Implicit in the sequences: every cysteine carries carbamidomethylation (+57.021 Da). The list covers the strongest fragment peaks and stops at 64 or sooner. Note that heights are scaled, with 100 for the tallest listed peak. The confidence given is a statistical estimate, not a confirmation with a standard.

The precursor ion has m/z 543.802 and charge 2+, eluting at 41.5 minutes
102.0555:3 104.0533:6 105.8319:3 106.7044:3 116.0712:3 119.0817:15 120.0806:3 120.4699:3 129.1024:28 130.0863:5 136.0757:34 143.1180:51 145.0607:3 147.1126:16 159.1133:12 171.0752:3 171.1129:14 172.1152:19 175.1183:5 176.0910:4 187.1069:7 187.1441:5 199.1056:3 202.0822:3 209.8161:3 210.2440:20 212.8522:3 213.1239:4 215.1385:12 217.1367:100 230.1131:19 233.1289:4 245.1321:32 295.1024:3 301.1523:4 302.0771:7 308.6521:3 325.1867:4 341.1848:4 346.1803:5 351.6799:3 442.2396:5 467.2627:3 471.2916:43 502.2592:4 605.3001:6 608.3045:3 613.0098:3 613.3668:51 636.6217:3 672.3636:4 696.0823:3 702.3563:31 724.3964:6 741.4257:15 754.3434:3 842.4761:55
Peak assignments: y1 +K = 147.1126, y5 = 471.2916, y7 +AA = 613.3668, y8 +Q = 741.4257, y9 +T = 842.4761, b2 +MI = 245.1321, b3 +T = 346.1803, y1-18 = 129.1024, y1-17 = 130.0863, y8-17 = 724.3964, a2 = 217.1367, internal-IT-28 = 187.1441, internal-IT = 215.1385, internal-TQ = 230.1131, internal-TQA = 301.1523, internal-PAGV = 325.1867, imm(M) = 104.0533
Proposed peptide: MITQAAPAGVK [near certain, 99%]
Formula: C47H83N13O14S; Monoisotopic mass: 1085.5903 Da; Share of listed intensity explained: 57%; Cleavages seen: 5 of 10; Protein: PTS system mannose-specific EIIAB component (BSQ49_11165, A0A3Q8CAH5); Location: 200-210; Protein's organism: Liquorilactobacillus hordei; Neutral mass: 1085.589 Da; Order not fixed by the main ion series: M1-I2, P7-V10

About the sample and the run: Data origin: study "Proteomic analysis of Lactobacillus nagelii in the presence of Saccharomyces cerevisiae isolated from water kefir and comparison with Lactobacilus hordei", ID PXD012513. The sample: organism: Liquorilactobacillus hordei; strain: TMW 1.1822; material: whole culture cells; treatment: none (single culture); time: 10 hour; medium: water kefir medium. Proteolysis was carried out with trypsin. Instrument: Q Exactive HF; fragmentation: HCD.